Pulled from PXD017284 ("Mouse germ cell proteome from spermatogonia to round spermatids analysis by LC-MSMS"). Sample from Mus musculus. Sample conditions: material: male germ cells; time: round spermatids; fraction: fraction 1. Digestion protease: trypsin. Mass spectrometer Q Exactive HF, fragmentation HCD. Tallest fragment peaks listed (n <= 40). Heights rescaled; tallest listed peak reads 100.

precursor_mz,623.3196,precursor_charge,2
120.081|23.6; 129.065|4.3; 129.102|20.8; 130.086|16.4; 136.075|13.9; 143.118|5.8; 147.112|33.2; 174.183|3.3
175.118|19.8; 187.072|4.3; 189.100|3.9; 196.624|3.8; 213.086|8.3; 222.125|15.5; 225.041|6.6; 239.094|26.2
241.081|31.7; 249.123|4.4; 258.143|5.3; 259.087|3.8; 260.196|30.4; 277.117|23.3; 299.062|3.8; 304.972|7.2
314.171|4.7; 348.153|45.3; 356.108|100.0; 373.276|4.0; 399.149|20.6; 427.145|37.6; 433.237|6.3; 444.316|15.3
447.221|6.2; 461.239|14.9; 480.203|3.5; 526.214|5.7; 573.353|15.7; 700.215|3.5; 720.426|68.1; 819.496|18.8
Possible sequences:
#1 [Gln->pyro-Glu]-QEDAVFEAILK (confident)
Calculated mass: 1244.6289 Da | Precursor error: -3.4 ppm | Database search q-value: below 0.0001 | Source protein: Kelch-like protein 10 (Klhl10, Q9D5V2) | Protein positions: 199-209 | Taxon: Mus musculus | Observed mass: 1244.625 Da | Order not shown by the fragments: Q1-E2
Fragment ions:
y1: 147.11
y2: 260.20
y3: 373.28
y4: 444.32
y5: 573.35
y6: 720.43
y7: 819.50
b2: 241.08
b3: 356.11
b4: 427.15
b5: 526.21
y1-H2O: 129.10
y1-NH3: 130.09
a2: 213.09
a4: 399.15
internal DA: 187.07
internal FE-CO: 249.12
internal FE: 277.12
internal EAI: 314.17
internal FEA: 348.15
internal AVFE: 447.22
internal FEAI: 461.24
imm F: 120.08